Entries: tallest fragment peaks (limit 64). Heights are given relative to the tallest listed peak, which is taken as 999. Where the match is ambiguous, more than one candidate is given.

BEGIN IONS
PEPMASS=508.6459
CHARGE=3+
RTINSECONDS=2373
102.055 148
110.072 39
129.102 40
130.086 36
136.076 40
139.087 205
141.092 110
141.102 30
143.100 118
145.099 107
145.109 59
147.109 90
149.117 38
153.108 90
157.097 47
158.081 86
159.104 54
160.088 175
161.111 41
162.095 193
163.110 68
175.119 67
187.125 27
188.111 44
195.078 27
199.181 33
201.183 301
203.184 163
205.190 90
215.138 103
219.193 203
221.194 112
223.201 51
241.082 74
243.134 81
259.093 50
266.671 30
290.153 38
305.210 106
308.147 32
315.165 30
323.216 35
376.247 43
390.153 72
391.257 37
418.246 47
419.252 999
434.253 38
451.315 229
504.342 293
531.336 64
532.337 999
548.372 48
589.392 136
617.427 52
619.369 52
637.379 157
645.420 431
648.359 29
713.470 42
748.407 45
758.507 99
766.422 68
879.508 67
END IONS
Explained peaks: 451.315 y1, 637.379 y3, 766.422 y4, 879.508 y5, 419.252 b1, 532.337 b2, 645.420 b3, 758.507 b4, 619.369 y3-H2O, 748.407 y4-H2O, 391.257 a1, 504.342 a2, 617.427 a3, 215.138 internal LE-CO, 241.082 internal EE-H2O, 243.134 internal LE, 259.093 internal EE, 102.055 Imm-E, 305.210 intact tag
Likeliest peptide: [iTRAQ8plex]-NIILEEGK[iTRAQ8plex] - 99%
Modifications: an iTRAQ 8-plex tag on the N-terminus and an iTRAQ 8-plex tag on K8 | Molecular formula: C54[13C]14H118N16[15N]2O20 | Calculated mass: 1522.9180 Da | Precursor error: -1.4 ppm | Intensity explained: 54% | Backbone bonds with an ion: 6 of 7 | Protein: Cofilin-1 (CFL1, P23528) | Position in protein: 46-53 | Residues the ladder does not order: E6-G7

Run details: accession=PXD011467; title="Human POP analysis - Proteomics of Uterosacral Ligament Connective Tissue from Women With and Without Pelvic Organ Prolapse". Sample species: Homo sapiens. The sample: material: uterosacral ligament connective tissue. The proteins underwent trypsin digestion. Acquisition was done on Q Exactive.